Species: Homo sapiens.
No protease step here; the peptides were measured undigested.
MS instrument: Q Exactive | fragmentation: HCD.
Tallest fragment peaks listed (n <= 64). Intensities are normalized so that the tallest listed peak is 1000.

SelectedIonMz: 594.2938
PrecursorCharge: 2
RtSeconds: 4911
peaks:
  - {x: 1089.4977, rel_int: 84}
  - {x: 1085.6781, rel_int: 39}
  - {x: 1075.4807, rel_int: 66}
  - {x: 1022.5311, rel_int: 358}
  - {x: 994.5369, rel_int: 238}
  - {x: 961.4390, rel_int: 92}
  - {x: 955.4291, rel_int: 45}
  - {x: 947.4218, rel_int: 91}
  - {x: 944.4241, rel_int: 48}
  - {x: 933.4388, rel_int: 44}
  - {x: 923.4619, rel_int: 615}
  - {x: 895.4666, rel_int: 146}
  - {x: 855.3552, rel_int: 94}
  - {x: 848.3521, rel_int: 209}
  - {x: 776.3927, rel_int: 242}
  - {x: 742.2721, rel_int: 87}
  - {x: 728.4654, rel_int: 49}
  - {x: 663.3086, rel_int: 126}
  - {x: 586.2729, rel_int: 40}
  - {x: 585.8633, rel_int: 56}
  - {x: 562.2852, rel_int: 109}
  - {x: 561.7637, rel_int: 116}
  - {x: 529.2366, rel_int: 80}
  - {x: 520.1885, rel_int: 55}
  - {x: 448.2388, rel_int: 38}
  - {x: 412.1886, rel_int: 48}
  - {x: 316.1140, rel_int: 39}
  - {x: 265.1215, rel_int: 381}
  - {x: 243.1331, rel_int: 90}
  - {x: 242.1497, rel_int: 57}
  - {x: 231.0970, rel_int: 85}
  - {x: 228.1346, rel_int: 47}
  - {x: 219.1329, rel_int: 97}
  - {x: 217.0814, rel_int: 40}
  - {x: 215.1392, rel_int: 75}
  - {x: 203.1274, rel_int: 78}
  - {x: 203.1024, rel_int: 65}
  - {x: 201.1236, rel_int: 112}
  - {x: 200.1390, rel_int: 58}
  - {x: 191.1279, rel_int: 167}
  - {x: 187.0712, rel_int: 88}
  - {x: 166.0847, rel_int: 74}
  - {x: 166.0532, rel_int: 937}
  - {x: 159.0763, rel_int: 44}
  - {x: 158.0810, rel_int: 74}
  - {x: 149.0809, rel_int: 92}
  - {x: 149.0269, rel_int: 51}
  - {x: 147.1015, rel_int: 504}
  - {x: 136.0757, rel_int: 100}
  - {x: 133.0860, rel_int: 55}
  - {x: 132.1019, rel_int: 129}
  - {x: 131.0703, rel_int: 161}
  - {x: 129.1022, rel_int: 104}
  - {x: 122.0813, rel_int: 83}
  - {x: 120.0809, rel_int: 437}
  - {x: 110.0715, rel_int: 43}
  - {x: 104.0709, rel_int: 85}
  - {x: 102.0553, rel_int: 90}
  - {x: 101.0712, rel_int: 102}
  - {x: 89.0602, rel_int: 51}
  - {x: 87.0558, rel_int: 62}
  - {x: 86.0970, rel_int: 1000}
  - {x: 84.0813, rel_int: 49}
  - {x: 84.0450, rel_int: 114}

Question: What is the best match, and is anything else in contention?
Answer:
1) TERFELFVM[+15.9949]: 0.99

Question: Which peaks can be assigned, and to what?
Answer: 84.0450 [immonium E-H2O], 86.0970 [immonium L/I], 102.0553 [immonium E], 120.0809 [immonium F], 166.0532 [y1], 201.1236 [y2-CH4SO], 203.1024 [a2], 215.1392 [EL-CO internal], 231.0970 [b2], 243.1331 [EL internal], 265.1215 [y2], 412.1886 [y3], 663.3086 [b5], 776.3927 [b6], 895.4666 [a7], 923.4619 [b7], 994.5369 [a8], 1022.5311 [b8]